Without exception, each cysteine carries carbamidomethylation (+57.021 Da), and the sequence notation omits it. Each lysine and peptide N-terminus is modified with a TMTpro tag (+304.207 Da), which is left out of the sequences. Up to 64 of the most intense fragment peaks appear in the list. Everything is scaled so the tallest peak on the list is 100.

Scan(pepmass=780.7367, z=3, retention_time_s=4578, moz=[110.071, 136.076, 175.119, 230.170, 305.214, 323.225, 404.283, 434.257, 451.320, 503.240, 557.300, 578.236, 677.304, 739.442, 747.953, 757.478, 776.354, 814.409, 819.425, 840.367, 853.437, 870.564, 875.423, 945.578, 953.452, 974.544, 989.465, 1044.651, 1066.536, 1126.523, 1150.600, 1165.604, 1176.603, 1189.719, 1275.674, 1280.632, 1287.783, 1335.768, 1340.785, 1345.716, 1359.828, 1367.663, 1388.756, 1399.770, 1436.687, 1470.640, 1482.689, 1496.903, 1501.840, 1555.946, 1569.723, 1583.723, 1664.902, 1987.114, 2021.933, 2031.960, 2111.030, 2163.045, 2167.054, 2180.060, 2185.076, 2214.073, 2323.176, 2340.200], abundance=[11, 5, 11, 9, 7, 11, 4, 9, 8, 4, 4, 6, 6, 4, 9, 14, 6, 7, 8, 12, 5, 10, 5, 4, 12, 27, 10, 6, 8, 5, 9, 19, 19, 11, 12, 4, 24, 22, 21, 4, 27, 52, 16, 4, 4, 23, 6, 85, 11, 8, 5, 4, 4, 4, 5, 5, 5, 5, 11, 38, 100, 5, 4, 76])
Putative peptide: EPIILPCSHNVCLPCAR
Probability: 90%
Monoisotopic mass: 2339.1873 Da
Matched intensity: 22%
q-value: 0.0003
Annotated peaks: imm(H) (110.071), y_1 (175.119), whole tag (305.214), b_1 (434.257), y_4 (503.240), b_4 (757.478), y_6 (776.354), b_5 (870.564), y_7 (875.423), y_8 (989.465), y_9 (1126.523), y_12 (1470.640), y_13 (1583.723), parent (2340.200)

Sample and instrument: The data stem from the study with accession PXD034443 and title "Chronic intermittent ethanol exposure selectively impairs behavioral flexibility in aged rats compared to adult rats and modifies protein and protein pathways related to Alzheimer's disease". Organism of origin: Rattus norvegicus. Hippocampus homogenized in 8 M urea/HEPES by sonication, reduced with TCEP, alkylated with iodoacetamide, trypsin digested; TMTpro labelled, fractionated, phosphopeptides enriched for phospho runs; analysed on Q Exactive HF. Conditions of this sample: material: hippocampus; time: young adult (8 weeks old at start); tmt mix: ethanol gavage and water gavage rats; fraction: 5. The digest was prepared with trypsin. The measurements were made on Q Exactive HF.